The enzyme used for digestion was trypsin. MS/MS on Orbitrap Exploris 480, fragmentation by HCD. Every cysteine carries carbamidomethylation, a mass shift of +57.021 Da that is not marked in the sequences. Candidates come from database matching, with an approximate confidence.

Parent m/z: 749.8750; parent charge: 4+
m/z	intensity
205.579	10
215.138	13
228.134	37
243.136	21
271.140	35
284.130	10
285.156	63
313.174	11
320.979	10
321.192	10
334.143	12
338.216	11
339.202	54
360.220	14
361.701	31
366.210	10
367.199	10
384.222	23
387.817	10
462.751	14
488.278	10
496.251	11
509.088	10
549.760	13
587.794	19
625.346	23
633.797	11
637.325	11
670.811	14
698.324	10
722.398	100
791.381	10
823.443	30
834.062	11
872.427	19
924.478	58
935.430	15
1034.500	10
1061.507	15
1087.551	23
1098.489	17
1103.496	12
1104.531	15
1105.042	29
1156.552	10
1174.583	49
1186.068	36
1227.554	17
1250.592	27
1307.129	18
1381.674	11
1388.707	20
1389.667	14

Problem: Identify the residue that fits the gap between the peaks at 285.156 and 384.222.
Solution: Peak-to-peak difference 99.066; matches valine (V), residue mass 99.068.

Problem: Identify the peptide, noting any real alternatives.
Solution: INGVIEYSADRQYVDVSYTTPHQNVK (99%)

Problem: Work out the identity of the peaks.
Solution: y3 = 360.220 | y4 = 488.278 | y5 = 625.346 | y5(2+) = 313.174 | y6 = 722.398 | y6(2+) = 361.701 | y7 = 823.443 | y8 = 924.478 | y8(2+) = 462.751 | y9 = 1087.551 | y10 = 1174.583 | y10(2+) = 587.794 | y11(2+) = 637.325 | y19(2+) = 1104.531 | y20(2+) = 1186.068 | y21(2+) = 1250.592 | y21(3+) = 834.062 | y22(2+) = 1307.129 | b2 = 228.134 | b3 = 285.156 | b4 = 384.222 | b4-H2O = 366.210 | b4-NH3 = 367.199 | internal-IE-CO = 215.138 | internal-IE = 243.136 | internal-NGV = 271.140 | y19(2+) 13C = 1105.042

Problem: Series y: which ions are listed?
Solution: y3, y4, y5, y6, y7, y8, y9, y10, y11, y19, y20, y21 and y22.

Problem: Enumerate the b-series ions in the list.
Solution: b2, b3 and b4.

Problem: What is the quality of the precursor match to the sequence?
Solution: That is an error of +1.1 ppm, since the calculated m/z is 749.8742.

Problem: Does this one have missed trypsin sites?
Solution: Yes, 1; the enzyme did not cut after R11.